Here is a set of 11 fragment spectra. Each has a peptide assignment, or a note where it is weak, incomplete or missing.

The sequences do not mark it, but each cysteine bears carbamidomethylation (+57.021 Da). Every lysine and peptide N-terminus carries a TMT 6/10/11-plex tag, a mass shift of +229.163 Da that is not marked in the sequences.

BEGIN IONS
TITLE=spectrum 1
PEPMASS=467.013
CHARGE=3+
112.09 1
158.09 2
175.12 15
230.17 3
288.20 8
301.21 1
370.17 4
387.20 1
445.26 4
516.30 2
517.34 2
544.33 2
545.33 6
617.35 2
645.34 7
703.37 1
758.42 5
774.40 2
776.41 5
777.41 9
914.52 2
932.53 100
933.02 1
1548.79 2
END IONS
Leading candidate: unidentified
Measured neutral mass: 1398.017 Da

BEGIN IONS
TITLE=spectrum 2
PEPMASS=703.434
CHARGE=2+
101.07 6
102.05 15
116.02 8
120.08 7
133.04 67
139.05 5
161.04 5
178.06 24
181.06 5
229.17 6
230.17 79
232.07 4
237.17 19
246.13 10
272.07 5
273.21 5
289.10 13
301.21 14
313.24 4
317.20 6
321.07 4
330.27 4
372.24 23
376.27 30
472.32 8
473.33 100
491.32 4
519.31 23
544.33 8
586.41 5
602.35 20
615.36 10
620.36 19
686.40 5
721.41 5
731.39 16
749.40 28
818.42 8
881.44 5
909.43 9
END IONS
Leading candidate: unassigned
Measured neutral mass: 1404.853 Da

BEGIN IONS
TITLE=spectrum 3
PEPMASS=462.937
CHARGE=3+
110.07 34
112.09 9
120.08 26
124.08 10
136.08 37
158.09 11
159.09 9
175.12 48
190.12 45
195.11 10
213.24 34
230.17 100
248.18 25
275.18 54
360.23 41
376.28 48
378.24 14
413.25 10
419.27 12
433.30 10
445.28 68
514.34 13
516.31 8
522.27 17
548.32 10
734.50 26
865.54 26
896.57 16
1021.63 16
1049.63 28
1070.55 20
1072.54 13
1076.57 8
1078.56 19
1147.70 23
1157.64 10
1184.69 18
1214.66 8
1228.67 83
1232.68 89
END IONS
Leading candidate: FKMPSYR 0.65
Measured neutral mass: 1385.789 Da
Annotated peaks:
R-NH3 immonium 112.09
F immonium 120.08
Y immonium 136.08
y1-NH3 158.09
y1 175.12
whole tag 230.17
b5-H2O^2 516.31
y4 522.27
b2 734.50
b3 865.54
a5 1021.63
b5 1049.63

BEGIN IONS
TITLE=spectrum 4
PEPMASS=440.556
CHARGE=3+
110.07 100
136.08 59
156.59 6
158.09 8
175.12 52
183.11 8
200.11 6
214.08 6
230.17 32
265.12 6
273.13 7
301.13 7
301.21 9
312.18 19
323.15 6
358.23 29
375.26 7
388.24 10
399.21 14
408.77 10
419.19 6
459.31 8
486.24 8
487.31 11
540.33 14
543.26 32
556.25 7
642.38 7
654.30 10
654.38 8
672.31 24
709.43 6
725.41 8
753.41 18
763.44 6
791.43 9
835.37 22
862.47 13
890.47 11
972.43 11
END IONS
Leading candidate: TGVYNHEDR 0.65
Measured neutral mass: 1318.646 Da
Annotated peaks:
H immonium 110.07
Y immonium 136.08
y1-NH3 158.09
y1 175.12
whole tag 230.17
b2 388.24
y3 419.19
a3 459.31
b3 487.31
y4 556.25

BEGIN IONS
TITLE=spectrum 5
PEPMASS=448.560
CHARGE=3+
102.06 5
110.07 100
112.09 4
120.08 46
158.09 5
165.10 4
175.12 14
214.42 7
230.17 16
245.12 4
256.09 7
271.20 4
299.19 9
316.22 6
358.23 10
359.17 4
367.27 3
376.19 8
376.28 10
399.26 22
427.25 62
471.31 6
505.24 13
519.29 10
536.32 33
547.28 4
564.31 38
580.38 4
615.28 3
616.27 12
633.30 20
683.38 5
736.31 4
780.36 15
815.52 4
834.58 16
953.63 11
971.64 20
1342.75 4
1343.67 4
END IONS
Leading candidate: QLHCDAQSR 0.55
Measured neutral mass: 1342.658 Da
Annotated peaks:
H immonium 110.07
R-NH3 immonium 112.09
y1-NH3 158.09
y1 175.12
whole tag 230.17
y2-NH3 245.12
b1 358.23
b4-NH3^2 376.19
b2 471.31
a3 580.38
y6 736.31
parent 1343.67

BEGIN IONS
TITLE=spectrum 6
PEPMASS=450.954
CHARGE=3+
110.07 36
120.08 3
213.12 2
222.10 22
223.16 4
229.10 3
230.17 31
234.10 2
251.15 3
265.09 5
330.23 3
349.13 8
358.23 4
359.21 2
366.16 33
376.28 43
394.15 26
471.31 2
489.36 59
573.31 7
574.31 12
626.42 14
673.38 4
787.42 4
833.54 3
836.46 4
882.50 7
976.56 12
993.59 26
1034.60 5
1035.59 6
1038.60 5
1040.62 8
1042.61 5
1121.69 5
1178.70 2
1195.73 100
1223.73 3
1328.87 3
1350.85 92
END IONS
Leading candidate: no peptide assigned
Measured neutral mass: 1349.840 Da

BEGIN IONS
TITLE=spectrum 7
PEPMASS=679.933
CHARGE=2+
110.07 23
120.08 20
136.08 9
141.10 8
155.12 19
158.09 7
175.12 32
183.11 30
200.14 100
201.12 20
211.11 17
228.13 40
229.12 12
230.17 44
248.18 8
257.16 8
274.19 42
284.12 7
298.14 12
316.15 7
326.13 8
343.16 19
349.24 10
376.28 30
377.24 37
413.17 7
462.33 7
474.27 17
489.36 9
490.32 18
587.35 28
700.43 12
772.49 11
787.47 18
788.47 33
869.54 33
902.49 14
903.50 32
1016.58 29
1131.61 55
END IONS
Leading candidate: FIPPWLK 0.70
Measured neutral mass: 1357.851 Da
Annotated peaks:
F immonium 120.08
whole tag 230.17
a1 349.24
y1 376.28
b1 377.24
a2 462.33
y2 489.36
b2 490.32
y4 772.49
y5 869.54

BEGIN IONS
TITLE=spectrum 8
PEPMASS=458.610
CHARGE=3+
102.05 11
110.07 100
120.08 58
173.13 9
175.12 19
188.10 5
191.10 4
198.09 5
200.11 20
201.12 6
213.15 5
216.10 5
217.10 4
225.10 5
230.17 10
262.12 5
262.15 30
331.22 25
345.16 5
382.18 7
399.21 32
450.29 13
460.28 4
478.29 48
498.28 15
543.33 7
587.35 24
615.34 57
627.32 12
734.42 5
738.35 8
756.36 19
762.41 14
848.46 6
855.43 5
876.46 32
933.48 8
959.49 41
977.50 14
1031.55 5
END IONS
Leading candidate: IAEVGAGGNK 0.35; AGDLRTRISR 0.05
The evidence is split between these peptides.
Measured neutral mass: 1372.808 Da
Annotated peaks (top candidate):
E immonium 102.05
whole tag 230.17
b3 543.33
y9 1031.55

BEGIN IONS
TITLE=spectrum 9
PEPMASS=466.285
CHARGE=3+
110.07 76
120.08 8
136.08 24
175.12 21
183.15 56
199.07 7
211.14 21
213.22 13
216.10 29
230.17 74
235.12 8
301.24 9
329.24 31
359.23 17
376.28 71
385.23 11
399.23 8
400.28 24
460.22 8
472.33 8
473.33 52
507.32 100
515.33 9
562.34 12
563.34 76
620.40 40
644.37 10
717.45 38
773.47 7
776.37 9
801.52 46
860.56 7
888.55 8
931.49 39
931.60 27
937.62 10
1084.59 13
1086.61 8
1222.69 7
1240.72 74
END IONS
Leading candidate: unidentified
Measured neutral mass: 1395.833 Da

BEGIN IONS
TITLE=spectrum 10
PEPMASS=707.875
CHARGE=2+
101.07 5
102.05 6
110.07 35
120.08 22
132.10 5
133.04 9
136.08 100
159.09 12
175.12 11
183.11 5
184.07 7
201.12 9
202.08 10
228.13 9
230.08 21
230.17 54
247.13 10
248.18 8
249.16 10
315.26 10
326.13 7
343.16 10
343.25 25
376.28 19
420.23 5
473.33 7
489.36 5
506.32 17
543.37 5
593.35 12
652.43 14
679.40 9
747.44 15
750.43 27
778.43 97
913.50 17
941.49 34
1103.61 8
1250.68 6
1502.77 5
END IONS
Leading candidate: no confident match
Measured neutral mass: 1413.735 Da

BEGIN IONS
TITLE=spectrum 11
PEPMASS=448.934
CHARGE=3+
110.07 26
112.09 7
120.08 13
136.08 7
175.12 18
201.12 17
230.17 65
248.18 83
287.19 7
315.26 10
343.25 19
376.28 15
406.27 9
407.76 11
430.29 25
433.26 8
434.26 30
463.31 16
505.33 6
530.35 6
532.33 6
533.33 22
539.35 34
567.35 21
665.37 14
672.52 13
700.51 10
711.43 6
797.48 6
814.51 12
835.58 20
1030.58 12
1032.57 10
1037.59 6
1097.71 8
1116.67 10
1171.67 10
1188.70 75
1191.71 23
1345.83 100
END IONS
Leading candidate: LSHLSDSK 0.90
Molecular formula: C53[13C]8H103N13[15N]2O18 | Matched intensity: 30% | Protein's organism: Homo sapiens | Measured neutral mass: 1343.780 Da
Annotated peaks:
H immonium 110.07
whole tag 230.17
a1 315.26
b1 343.25
y1 376.28
b2 430.29
y2 463.31
a3 539.35
b3 567.35
y4 665.37

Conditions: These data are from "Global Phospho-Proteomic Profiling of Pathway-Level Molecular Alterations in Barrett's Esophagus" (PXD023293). The sample comes from Homo sapiens. Digestion: trypsin. What were the spectra measured on? Q Exactive HF-X. Fragment m/z values are singly charged equivalents where a charge could be assigned, and as recorded otherwise.